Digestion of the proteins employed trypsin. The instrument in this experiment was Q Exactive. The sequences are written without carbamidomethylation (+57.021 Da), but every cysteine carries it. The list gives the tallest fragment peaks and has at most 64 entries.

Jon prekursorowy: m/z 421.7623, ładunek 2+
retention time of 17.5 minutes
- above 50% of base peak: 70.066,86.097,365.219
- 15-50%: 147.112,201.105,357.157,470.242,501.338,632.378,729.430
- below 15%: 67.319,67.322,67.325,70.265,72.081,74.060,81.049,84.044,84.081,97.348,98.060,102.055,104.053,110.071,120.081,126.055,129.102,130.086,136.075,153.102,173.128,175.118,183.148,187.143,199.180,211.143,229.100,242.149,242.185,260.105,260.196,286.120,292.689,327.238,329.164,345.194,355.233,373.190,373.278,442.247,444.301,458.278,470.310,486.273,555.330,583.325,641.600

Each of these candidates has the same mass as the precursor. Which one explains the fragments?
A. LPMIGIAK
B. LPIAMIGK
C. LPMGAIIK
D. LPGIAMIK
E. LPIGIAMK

C.

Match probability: 0.99
Ions assigned: 70.066 -> imm P, 84.081 -> imm K-NH3, 86.097 -> imm L/I, 104.053 -> imm M, 129.102 -> y1-H2O, 130.086 -> y1-NH3, 147.112 -> y1, 183.148 -> a2, 201.105 -> int(PM-CO), 211.143 -> b2, 229.100 -> int(PM), 242.149 -> int(GAI), 242.185 -> y2-H2O, 260.105 -> int(MGA), 260.196 -> y2, 286.120 -> int(PMG), 355.233 -> int(GAII), 357.157 -> int(PMGA), 365.219 -> y7++, 373.190 -> int(MGAI), 373.278 -> y3, 442.247 -> a5, 470.242 -> b5, 501.338 -> y5, 555.330 -> a6, 583.325 -> b6, 632.378 -> y6, 729.430 -> y7